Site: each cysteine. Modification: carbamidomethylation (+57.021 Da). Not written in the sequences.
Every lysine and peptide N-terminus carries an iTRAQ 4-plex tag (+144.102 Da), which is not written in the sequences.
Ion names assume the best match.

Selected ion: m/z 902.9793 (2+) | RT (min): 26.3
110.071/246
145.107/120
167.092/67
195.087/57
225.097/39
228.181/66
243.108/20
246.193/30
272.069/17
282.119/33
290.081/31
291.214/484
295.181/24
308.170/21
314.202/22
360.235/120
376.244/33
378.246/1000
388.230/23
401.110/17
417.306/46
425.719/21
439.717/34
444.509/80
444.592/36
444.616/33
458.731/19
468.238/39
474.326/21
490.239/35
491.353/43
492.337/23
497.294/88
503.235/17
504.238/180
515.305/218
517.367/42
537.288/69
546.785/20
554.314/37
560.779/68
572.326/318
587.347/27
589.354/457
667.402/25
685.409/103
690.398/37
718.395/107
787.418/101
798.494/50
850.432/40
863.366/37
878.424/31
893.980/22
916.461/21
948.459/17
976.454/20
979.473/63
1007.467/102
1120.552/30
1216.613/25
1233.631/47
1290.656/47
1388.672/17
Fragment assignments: 291.214 (y1 +K); 378.246 (y2 +S); 515.305 (y3 +H); 572.326 (y4 +G); 685.409 (y5 +L); 798.494 (y6 +L); 1216.613 (y9 +ECE); 417.306 (b1 +K); 474.326 (b2 +G); 589.354 (b3 +D); 718.395 (b4 +E); 878.424 (b5 +C); 1007.467 (b6 +E); 504.238 (b6^2); 1120.552 (b7 +L); 560.779 (b7^2); 1233.631 (b8 +L); 1290.656 (b9 +G); 360.235 (y2-18); 497.294 (y3-18); 554.314 (y4-18); 667.402 (y5-18); 690.398 (a4); 850.432 (a5); 979.473 (a6); 893.980 (precursor-18^2); 167.092 (internal GH-28); 195.087 (internal GH); 225.097 (internal HS); 272.069 (internal EC-18); 282.119 (internal GHS); 290.081 (internal EC); 308.170 (internal LGH); 110.071 (H immonium); 145.107 (whole tag)
Peptide: KGDECELLGHSK (very high, 99%)
Modified residues: only the fixed ones | Elemental formula: C68[13C]9H129N20[15N]3O24S | Monoisotopic mass: 1803.9515 Da | Precursor error: -4.1 ppm | Share of listed intensity explained: 82% | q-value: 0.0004 | From protein: Elongation factor Tu, mitochondrial (TUFM, P49411) | Position in protein: 289-300 | Protein's organism: Homo sapiens

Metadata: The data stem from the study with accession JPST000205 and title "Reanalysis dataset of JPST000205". Organism(s): Homo sapiens. iTRAQ 4-plex labelled peptides from HCT116 clones, SCX fractionation, reversed-phase LC-MS/MS on LTQ Orbitrap Velos with HCD (and CID) fragmentation. Experimental condition: strain: HCT116; material: cells; health: colorectal cancer; itraq mix: metastatic clone (116, 117) vs non-metastatic parent clone (114, 115). The enzyme used for digestion was trypsin. The mass spectrometer used for acquisition was LTQ Orbitrap Velos.